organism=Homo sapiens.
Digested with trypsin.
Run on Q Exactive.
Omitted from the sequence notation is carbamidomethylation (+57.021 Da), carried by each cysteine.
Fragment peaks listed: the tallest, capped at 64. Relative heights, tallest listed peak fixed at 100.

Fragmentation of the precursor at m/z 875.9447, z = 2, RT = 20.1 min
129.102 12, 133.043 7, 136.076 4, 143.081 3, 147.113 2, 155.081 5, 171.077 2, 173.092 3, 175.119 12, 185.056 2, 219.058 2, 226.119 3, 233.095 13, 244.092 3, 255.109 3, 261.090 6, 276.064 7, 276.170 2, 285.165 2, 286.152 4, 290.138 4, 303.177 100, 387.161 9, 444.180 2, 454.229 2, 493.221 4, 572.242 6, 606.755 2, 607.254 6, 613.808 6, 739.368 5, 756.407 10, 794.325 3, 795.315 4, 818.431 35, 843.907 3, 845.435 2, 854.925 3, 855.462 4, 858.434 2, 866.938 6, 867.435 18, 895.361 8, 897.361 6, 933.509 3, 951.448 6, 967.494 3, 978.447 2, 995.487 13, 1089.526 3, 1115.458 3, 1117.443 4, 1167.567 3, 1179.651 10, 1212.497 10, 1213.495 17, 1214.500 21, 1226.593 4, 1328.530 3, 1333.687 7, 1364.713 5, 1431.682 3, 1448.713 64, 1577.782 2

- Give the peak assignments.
  175.119 = y1 +R; 303.177 = y2 +Q; 756.407 = y7; 855.462 = y8 +V; 1179.651 = y11 +PQV; 1364.713 = y13 +GQ; 818.431 = y15^2+ +RD; 387.161 = b3 +DRD; 444.180 = b4 +G; 572.242 = b5 +Q; 995.487 = b9; 1333.687 = b13; 1448.713 = b14 +D; 285.165 = y2-18; 286.152 = y2-17; 739.368 = y7-17; 255.109 = b2-17; 1431.682 = b14-17; 967.494 = a9; 866.938 = parent-18^2+; 867.435 = parent-17^2+; 143.081 = AA internal; 226.119 = QP internal; 244.092 = DQ internal; 454.229 = PVAAD internal

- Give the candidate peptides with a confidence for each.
  1) DRDGQPQVVPVAADQR (confident)